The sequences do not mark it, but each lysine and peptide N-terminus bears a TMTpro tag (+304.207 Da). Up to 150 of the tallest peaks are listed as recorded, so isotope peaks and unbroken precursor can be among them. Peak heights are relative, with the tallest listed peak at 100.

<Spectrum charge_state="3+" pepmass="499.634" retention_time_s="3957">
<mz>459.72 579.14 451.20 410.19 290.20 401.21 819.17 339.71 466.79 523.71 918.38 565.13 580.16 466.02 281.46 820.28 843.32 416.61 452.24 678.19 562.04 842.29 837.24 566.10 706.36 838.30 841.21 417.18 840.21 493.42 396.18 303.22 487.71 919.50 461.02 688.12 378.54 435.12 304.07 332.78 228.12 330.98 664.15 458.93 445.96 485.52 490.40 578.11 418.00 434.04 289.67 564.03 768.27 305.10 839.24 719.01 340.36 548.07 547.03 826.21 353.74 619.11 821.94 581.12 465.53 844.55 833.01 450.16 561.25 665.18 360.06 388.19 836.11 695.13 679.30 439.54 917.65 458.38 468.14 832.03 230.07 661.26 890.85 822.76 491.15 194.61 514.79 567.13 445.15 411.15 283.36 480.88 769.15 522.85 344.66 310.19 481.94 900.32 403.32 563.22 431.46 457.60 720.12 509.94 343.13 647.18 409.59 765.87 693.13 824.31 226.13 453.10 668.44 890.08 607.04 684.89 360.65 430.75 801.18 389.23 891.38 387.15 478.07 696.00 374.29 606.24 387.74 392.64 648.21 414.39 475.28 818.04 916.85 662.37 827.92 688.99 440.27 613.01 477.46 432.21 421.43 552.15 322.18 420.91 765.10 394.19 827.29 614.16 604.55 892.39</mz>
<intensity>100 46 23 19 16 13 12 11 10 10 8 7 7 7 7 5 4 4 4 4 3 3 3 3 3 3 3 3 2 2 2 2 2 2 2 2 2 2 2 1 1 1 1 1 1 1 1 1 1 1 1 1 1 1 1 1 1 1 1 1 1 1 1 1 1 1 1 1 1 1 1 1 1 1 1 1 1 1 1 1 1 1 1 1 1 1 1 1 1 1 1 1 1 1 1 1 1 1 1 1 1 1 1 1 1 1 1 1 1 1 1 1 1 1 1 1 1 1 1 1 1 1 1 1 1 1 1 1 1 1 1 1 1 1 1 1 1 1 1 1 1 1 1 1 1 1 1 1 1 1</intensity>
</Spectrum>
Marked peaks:
ion	m/z
b6^2	459.72
y2	579.14
y1	451.20
b5^2	410.19
y2^2	290.20
b5-H2O^2	401.21
b5	819.17
y3^2	339.71
b7^2 or y7-H2O^2	523.71
b6	918.38
y2+i	580.16
b5+i	820.28
y1+i	452.24
y3	678.19
b4	706.36
y4^2	396.18
b6+i	919.50
y3+i	679.30
Best candidate: QGESLVQK
Assignment confidence: confident
Other possibilities: none found
Mods: only the fixed ones
Elemental formula: C53[13C]14H115N13[15N]4O20
Intensity explained: 67%
Bond coverage: 4 of 7
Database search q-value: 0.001
Protein match: Gp3.2 (3.2, B6V2N5)
Taxon: Bacillus phage

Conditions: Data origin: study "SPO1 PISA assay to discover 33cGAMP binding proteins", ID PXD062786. The material is from Bacillus phage SPO1. Sample details: material: phage-infected cell lysate; extract: soluble protein after heat treatment (PISA); multiplexed conditions: buffer control, 3′3′-cGAMP 200 µM, 3′3′-cGG 200 µM; heat gradient 48–58 °C. Protease used: trypsin. Fragment spectra were generated by CID and measured on Orbitrap Eclipse. Fragment masses are of low resolution, good to about 0.5 m/z.